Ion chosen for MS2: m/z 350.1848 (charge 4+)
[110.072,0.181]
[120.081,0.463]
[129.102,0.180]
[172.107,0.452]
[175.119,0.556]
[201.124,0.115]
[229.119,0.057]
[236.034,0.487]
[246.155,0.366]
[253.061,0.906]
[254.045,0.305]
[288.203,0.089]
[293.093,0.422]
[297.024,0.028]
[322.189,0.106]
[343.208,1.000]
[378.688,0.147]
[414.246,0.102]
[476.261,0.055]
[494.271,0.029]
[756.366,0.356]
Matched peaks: 110.072 -> imm. H; 120.081 -> imm. F; 172.107 -> y3++; 175.119 -> y1; 201.124 -> int. DL-CO; 229.119 -> int. DL; 246.155 -> y2; 322.189 -> b3; 343.208 -> y3; 378.688 -> b7++; 414.246 -> y4; 476.261 -> b5-H2O; 494.271 -> b5; 756.366 -> b7
Assignment: ALHTAFDLDAPAR (0.99)
Mods: none; Monoisotopic mass: 1396.7099 Da; Precursor mass error: +0.1 ppm; Source protein: Aspartate kinase (PP_4473, Q88EI9); Position in protein: 396-408; Species: Pseudomonas putida; Residues whose order the peaks leave open: A1-H3, T4-A5, F6-D7, L8-D9

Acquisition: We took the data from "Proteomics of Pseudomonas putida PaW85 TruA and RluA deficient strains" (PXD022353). Biological source: Pseudomonas putida KT2440. Recorded for this sample: strain: PaW85 (KT2440 isogenic); material: whole cells; genotype: truA deletion; medium: M9 glucose + casamino acids; time: mid-log phase. Protein cleavage by trypsin. The measurements were made on LTQ Orbitrap XL.